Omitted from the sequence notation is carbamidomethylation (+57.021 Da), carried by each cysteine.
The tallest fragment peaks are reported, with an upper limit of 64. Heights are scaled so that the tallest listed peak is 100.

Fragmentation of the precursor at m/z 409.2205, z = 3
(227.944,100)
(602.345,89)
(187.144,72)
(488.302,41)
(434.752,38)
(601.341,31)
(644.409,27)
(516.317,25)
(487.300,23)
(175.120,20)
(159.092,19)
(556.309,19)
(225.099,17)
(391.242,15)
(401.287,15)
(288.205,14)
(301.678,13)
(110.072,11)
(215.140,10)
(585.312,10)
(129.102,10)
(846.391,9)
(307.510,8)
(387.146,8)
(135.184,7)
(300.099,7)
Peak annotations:
ion	m/z
y(1)	175.120
y(2)	288.205
y(3)	401.287
y(4)	516.317
y(5)	644.409
y(6)++	391.242
y(7)++	434.752
y(9)++	556.309
Imm-H	110.072
Imm-W	159.092
Assignment: NGWSHKDLLR
Match confidence: 99%
Mass error: +2.7 ppm; Cleavages seen: 8 of 9; Order not shown by the fragments: G2-W3

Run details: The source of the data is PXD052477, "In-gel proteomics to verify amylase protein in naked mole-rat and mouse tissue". The study's record names Mus musculus and Heterocephalus glaber. Digestion enzyme: trypsin. Setup: Orbitrap Exploris 480, HCD.